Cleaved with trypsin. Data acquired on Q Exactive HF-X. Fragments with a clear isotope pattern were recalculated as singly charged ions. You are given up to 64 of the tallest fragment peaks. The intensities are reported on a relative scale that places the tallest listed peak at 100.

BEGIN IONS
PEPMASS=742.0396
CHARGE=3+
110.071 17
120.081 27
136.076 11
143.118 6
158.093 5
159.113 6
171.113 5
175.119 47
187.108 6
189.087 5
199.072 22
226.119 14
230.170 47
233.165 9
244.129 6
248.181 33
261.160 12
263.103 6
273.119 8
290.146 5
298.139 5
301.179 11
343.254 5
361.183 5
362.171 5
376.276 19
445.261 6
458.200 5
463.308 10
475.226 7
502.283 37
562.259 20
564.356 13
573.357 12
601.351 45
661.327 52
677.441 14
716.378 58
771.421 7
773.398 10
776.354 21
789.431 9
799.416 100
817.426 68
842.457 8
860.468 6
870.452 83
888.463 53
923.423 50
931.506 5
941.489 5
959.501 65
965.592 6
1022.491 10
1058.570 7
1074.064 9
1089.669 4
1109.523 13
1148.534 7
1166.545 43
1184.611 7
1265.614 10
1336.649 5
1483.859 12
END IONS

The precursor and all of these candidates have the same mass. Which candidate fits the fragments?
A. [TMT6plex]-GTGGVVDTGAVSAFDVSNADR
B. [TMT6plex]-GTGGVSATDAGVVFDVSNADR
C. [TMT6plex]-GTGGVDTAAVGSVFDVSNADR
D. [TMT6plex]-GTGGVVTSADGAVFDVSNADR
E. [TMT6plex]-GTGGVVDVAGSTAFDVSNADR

Which one? C, [TMT6plex]-GTGGVDTAAVGSVFDVSNADR. Ion types: b and y; matched: 11 for A, 13 for B, 21 for C, 12 for D and 11 for E.

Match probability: 99%
Labelled peaks:
ion	m/z
immonium F	120.08
int(AV-CO)	143.12
y1-NH3+	158.09
int(SV-CO)	159.11
int(AV)	171.11
y1+	175.12
int(SV)	187.11
int(TAA-H2O)	226.12
cleaved tag	230.17
int(TAA)	244.13
int(FD)	263.10
y2-NH3+	273.12
y2+	290.15
y3+	361.18
int(VFD)	362.17
b3+	445.26
y4-NH3+	458.20
y4+	475.23
b4+	502.28
y5+	562.26
a5+	573.36
b5+	601.35
y6+	661.33
b6+	716.38
y7+	776.35
a7+	789.43
b7-H2O+	799.42
b7+	817.43
a8+	860.47
b8-H2O+	870.45
b8+	888.46
y8+	923.42
a9+	931.51
b9-H2O+	941.49
b9+	959.50
y9+	1022.49
b10+	1058.57
y10+	1109.52
y11-H2O+	1148.53
y11+	1166.55
b12-H2O+	1184.61
y12+	1265.61
y13+	1336.65